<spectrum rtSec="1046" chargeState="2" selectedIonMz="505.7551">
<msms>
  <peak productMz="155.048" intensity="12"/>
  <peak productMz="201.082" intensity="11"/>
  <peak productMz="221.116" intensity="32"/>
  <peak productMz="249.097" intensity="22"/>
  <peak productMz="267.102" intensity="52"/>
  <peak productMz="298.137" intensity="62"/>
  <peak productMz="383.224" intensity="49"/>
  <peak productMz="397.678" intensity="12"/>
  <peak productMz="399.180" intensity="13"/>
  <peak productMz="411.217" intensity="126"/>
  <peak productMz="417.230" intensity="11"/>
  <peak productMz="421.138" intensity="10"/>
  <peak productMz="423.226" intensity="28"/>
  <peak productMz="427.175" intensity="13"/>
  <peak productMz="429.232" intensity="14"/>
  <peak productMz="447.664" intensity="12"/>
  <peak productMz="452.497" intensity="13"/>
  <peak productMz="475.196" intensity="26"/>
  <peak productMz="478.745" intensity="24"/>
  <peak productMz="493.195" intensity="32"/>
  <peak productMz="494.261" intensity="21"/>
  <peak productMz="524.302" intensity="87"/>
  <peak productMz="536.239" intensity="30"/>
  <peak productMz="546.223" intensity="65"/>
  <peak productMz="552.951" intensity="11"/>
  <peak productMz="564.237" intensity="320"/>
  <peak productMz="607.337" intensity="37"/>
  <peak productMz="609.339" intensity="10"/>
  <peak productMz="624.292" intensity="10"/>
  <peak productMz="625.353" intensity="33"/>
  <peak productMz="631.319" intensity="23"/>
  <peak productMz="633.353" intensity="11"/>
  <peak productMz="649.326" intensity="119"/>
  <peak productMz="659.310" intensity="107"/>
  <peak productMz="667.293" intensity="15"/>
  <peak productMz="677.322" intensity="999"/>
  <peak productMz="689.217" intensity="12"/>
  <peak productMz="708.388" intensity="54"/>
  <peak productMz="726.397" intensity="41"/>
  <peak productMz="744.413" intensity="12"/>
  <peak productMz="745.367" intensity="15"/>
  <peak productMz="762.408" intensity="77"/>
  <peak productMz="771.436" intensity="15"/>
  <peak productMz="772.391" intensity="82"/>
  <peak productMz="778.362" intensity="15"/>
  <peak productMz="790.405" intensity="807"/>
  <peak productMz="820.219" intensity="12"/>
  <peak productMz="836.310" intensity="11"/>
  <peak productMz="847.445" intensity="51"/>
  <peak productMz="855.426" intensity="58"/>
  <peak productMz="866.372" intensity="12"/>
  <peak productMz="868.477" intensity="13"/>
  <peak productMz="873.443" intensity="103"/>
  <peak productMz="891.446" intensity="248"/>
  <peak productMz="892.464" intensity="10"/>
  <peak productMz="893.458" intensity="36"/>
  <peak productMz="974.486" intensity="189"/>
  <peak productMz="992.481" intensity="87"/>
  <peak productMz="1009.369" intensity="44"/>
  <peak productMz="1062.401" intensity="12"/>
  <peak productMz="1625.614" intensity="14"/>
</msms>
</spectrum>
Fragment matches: y2 +TT at 221.116, y7 at 744.413, b2 +EH at 267.102, b4 +PE at 493.195, b5 +A at 564.237, b6 +I at 677.322, b7 +I at 790.405, b8 +T at 891.446, y7-H2O at 726.397, b2-H2O at 249.097, b4-H2O at 475.196, b5-H2O at 546.223, b6-H2O at 659.310, b7-H2O at 772.391, b8-H2O at 873.443, a6 at 649.326, a7 at 762.408, internal PEA at 298.137, internal PEAII at 524.302, internal PEAIIT at 625.353
Candidate peptides:
  EHPEAIITT 99%
Calculated monoisotopic mass: 1009.5080 Da
Precursor mass error: -12.2 ppm
Cleavages seen: 6 of 8
Organism: Periconia digitata
Peptide ends: one end was not made by the enzyme

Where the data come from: Biological source: Periconia digitata. Experimental condition: strain: Y3 (CNCM I-4278); material: mycelium. Protease used: trypsin. Acquisition instrument: timsTOF Pro.